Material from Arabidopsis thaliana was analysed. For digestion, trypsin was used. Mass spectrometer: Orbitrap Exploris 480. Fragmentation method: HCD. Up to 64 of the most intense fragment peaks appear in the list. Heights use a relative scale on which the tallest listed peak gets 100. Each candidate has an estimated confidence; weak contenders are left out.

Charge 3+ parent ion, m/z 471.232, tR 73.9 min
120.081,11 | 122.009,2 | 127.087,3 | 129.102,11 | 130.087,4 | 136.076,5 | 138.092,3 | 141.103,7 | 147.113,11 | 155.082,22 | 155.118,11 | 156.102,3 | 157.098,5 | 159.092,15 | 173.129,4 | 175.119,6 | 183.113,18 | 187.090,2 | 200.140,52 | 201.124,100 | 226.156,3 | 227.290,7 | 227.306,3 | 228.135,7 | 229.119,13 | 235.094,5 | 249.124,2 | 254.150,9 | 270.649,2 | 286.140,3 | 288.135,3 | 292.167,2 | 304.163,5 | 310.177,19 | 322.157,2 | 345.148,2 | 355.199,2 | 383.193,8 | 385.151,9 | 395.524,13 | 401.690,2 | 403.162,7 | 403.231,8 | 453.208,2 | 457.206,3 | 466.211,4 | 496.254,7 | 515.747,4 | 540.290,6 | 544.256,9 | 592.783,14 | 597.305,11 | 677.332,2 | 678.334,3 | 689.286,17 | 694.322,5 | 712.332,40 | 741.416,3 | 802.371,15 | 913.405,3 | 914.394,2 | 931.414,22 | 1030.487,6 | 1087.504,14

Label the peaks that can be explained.
175.119 y1 +R, 304.163 y2 +E, 403.231 y3 +V, 540.290 y4 +H, 270.649 y4^2, 689.286 y5 +C(mmts), 345.148 y5^2, 802.371 y6 +L, 401.690 y6^2, 931.414 y7 +E, 466.211 y7^2, 1030.487 y8 +V, 515.747 y8^2, 1087.504 y9 +G, 544.256 y9^2, 592.783 y10^2 +P, 395.524 y10^3, 228.135 b2 +NL, 913.405 y7-H2O, 914.394 y7-NH3, 457.206 y7-H2O^2, 200.140 a2, 254.150 internal PGV, 286.140 internal GVE, 383.193 internal PGVE

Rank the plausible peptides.
NLPGVELC(mmts)HVER
Estimated probability: 0.99
Not ruled out: none